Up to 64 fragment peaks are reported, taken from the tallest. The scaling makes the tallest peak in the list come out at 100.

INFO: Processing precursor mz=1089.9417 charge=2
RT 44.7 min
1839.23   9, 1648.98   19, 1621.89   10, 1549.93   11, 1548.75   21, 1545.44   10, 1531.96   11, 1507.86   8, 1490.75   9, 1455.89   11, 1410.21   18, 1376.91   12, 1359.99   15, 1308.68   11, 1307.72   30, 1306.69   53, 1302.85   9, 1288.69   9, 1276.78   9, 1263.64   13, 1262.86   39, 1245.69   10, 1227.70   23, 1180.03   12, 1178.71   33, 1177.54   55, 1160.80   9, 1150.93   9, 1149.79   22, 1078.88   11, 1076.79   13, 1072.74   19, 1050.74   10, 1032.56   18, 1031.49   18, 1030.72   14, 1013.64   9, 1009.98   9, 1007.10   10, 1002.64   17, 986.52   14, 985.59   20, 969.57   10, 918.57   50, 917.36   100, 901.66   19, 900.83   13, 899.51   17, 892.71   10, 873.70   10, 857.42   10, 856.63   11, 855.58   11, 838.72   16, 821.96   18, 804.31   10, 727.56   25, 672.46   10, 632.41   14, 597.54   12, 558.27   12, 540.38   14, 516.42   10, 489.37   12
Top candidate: TGDEEVNQEFINMNESDAH, good, 90%
Mods: none; Formula: C88H131N25O38S; Monoisotopic mass: 2177.8808 Da; Error: -5.5 ppm; Intensity explained: 54%; Cleavages seen: 8 of 18; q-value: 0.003; Measured neutral mass: 2177.869 Da; Specificity: one end was not made by the enzyme
Peak labels: y5 558.27, y6 672.46, y8 917.36, y10 1177.54, y11 1306.69, y13 1548.75, b8 873.70, b9 1002.64, b10 1149.79, b11 1262.86, b12 1376.91, b13 1507.86, b14 1621.89, y5-H2O 540.38, y8-H2O 899.51, y11-H2O 1288.69, b7-H2O 727.56, b8-H2O 855.58, b9-NH3 985.59, b11-NH3 1245.69, b13-NH3 1490.75, y9 or y18-H2O^2+ 1030.72, b9-NH3 isotope 986.52, b10 isotope 1150.93, y10 isotope 1178.71, y11 isotope 1307.72, y13 isotope 1549.93

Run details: Material from Homo sapiens was analysed. The enzyme used for digestion was trypsin. Spectra from LTQ Orbitrap Velos, fragmentation method CID. MS2 resolution: low (0.5 m/z tolerance).